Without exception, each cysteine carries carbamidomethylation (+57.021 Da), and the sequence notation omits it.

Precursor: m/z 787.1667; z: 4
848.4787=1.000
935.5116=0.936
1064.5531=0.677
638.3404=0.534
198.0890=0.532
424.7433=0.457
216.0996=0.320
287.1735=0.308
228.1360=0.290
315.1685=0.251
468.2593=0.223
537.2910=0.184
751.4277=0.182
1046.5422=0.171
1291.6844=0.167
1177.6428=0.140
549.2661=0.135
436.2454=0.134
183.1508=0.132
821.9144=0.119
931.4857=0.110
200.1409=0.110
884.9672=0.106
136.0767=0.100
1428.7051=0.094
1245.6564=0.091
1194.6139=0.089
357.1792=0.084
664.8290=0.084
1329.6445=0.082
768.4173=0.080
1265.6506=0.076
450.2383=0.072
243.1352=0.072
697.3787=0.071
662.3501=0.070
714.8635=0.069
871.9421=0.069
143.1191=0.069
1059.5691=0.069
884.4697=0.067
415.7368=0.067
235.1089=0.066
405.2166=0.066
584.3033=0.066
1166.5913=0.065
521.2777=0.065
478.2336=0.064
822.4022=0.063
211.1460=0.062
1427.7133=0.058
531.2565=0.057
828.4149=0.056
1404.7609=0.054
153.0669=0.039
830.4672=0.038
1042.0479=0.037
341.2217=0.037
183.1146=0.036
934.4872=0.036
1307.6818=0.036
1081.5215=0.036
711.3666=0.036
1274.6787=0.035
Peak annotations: y4 436.2454, y5 +T 537.2910, y6 +T 638.3404, y7 +I 751.4277, y8 +P 848.4787, y8 2+ 424.7433, y9 +S 935.5116, y9 2+ 468.2593, y10 +E 1064.5531, y11 +L 1177.6428, y12 +N 1291.6844, y13 +L 1404.7609, b3 +GSA 216.0996, b4 +V 315.1685, b5 +Y 478.2336, b6 +A 549.2661, b7 +I 662.3501, b10 +FLH 1059.5691, b11 +W 1245.6564, b15 2+ 821.9144, y8-H2O 830.4672, y8-H2O 2+ 415.7368, y10-H2O 1046.5422, b3-H2O 198.0890, b6-H2O 531.2565, b10-H2O 2+ 521.2777, a4 287.1735, a5 450.2383, int PI-CO 183.1508, int LN-CO 200.1409, int PI 211.1460, int LN 228.1360, int YA 235.1089, int LE 243.1352, int LNL 341.2217, int NLE 357.1792, int AVYA 405.2166, int FLHW 584.3033, immonium Y 136.0767
Proposed peptide: GSAVYAIFLHWPENGVLNLESPITTSTTK - 99%
Monoisotopic mass: 3144.6132 Da; Bond coverage: 18 of 28; From protein: Tissue alpha-L-fucosidase (FUCA1, P04066); Residues: 392-420; Neutral mass: 3144.638 Da

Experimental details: Sample organism: Homo sapiens. enzyme=trypsin. These are HCD spectra.